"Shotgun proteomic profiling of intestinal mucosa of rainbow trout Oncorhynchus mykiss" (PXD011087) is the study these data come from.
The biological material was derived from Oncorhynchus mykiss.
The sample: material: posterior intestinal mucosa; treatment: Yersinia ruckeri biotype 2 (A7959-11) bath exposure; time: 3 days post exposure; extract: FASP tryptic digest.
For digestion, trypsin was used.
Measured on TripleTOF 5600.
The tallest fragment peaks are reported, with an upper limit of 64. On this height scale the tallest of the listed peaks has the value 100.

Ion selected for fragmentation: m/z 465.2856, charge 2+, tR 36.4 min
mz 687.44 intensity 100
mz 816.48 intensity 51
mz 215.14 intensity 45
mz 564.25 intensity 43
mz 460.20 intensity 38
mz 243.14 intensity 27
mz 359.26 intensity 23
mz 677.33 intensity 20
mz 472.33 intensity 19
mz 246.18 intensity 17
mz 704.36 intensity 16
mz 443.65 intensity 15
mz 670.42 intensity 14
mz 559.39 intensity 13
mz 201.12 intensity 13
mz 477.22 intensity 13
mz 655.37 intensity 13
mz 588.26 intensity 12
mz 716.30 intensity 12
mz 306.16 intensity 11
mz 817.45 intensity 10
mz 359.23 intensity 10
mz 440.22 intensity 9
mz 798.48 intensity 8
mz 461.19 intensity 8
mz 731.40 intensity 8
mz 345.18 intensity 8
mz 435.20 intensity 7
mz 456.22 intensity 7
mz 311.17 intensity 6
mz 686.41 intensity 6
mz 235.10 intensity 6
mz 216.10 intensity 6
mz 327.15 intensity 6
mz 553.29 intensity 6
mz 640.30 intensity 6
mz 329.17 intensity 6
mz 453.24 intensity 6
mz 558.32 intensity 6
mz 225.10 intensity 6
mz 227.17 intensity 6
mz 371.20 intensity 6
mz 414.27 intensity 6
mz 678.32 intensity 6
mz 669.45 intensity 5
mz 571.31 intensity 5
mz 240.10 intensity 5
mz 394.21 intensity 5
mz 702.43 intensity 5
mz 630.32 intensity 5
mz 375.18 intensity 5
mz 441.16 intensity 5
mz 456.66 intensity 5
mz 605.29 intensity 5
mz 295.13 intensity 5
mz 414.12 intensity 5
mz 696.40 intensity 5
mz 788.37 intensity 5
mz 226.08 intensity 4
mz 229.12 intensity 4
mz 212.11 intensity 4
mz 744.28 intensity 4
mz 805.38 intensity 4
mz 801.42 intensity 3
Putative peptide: LEQSIIVK
Confidence: fairly confident
Modifications: none
Elemental formula: C42H76N10O13
Calculated monoisotopic mass: 928.5593 Da
Precursor mass error: -2.9 ppm
Share of listed intensity explained: 44%
Protein: peptidylprolyl isomerase (LOC110521734, A0A8C7PU95)
Location: 284-291
Species: Oncorhynchus mykiss
Neutral mass: 928.557 Da
Residues whose order the peaks leave open: S4-I5, V7-K8
Fragment ions:
201.12 internal SI
215.14 a_2
216.10 internal QS
243.14 b_2
246.18 y_2
359.26 y_3
371.20 b_3
440.22 b_4-H2O
553.29 b_5-H2O
559.39 y_5
571.31 b_5
670.42 y_6-NH3
687.44 y_6
798.48 y_7-H2O
816.48 y_7